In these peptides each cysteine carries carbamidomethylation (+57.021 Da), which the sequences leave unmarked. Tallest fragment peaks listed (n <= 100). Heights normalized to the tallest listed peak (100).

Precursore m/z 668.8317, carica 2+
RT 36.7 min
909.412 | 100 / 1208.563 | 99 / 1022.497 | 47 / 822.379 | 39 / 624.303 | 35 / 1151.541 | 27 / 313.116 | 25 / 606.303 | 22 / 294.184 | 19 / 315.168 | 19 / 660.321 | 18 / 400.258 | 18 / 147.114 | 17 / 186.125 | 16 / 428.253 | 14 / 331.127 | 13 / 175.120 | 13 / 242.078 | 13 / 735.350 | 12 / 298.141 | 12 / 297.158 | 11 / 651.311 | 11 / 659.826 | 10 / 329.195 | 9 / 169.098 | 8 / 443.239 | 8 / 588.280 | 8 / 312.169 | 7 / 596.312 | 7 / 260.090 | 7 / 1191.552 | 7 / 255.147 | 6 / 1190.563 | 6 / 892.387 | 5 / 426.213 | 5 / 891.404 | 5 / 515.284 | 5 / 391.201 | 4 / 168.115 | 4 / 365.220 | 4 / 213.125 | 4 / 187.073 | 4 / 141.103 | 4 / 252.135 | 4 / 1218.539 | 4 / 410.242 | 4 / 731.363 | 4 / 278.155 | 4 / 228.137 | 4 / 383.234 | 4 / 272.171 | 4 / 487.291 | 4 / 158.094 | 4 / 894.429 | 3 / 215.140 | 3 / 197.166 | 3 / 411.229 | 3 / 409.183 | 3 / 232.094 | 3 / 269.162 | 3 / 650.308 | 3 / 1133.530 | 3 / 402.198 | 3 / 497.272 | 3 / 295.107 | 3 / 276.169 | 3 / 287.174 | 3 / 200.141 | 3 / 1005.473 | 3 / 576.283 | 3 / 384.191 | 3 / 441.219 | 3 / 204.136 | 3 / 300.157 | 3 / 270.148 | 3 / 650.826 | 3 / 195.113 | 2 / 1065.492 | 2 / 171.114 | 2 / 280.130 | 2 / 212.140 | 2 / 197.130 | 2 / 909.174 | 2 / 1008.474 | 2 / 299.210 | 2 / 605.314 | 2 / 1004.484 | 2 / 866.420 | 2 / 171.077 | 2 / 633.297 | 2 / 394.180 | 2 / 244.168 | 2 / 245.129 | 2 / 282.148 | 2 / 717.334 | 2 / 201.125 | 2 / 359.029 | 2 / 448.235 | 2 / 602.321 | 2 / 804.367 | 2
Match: KGELSSEYNGPR (near certain)
Formula: C56H89N17O21
Mass error: +5.2 ppm
Explained intensity: 68%
Bond coverage: 11 of 11
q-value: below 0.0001
Organism: Bombyx mori
Ion assignments: y_1-NH3 = 158.09 | b_2-H2O = 168.12 | b_2-NH3 = 169.10 | y_1 = 175.12 | b_2 = 186.13 | internal GE = 187.07 | internal LS = 201.13 | y_2-NH3 = 255.15 | y_2 = 272.17 | internal GEL-H2O = 282.15 | a_3 = 287.17 | b_3-H2O = 297.16 | b_3-NH3 = 298.14 | internal GEL = 300.16 | y_3-NH3 = 312.17 | b_3 = 315.17 | y_3 = 329.20 | a_4 = 400.26 | b_4-H2O = 410.24 | b_4-NH3 = 411.23 | y_4-NH3 = 426.21 | b_4 = 428.25 | y_4 = 443.24 | a_5 = 487.29 | b_5-H2O = 497.27 | b_5 = 515.28 | b_6 = 602.32 | y_5 = 606.30 | precursor-H2O++ = 659.83 | precursor-NH3++ = 660.32 | y_6-H2O = 717.33 | b_7 = 731.36 | y_6 = 735.35 | y_7-H2O = 804.37 | y_7 = 822.38 | y_8-H2O = 891.40 | y_8-NH3 = 892.39 | b_8 = 894.43 | y_8 = 909.41 | y_9-H2O = 1004.48 | y_9-NH3 = 1005.47 | b_9 = 1008.47 | y_9 = 1022.50 | b_10 = 1065.49 | y_10-H2O = 1133.53 | y_10 = 1151.54 | y_11 = 1208.56

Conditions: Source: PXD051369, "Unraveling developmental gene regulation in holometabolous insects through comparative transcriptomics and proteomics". Sample species: Bombyx mori. Recorded for this sample: material: whole animal; time: egg, freshly laid (white); stage: egg. The proteins underwent trypsin digestion. The mass spectrometer used was Orbitrap Exploris 480, with HCD as the fragmentation method.